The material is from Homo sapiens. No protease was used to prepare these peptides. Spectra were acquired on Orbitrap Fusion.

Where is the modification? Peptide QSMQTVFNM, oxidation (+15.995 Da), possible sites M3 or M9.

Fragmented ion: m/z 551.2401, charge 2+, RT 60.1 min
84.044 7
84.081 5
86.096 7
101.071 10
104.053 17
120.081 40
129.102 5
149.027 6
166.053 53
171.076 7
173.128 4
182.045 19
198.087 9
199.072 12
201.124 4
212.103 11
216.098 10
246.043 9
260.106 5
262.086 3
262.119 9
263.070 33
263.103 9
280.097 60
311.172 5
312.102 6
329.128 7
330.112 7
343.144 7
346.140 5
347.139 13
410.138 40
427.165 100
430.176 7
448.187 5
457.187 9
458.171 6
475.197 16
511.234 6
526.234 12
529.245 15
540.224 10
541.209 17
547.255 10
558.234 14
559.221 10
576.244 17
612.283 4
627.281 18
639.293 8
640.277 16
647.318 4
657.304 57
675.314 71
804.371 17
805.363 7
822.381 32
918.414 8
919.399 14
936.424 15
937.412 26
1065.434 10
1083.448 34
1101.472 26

Modification at M9 explains y2 at 280.097, y3 at 427.165 and b6 at 675.314; modification at M3 does not. M9 is the site: QSMQTVFNM(+15.99).

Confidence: 99%
Identified fragments: y3 427.165, b6 675.314, y2 280.097, b6-18 657.304, y1 166.053, imm. F 120.081, y3-17 410.138, y2-17 263.070, b7 822.381, precursor 1101.472, y5 627.281, b7-18 804.371, imm. M 104.053, b5 576.244, b4 475.197, b8 936.424, b8-17 919.399, b5-18 558.234, b3 347.139, y4 526.234, b2-17 199.072, b2 216.098, a1 101.071, b5-17 559.221, b2-18 198.087, b4-18 457.187, internal FN 262.119, b8-18 918.414, imm. Q-17 84.044, b3-17 330.112, b3-18 329.128, b7-17 805.363, b4-17 458.171, internal MQ 260.106, internal SMQT 448.187, a6 647.318, internal TV-28 173.128, internal TV 201.124, y2-18 262.086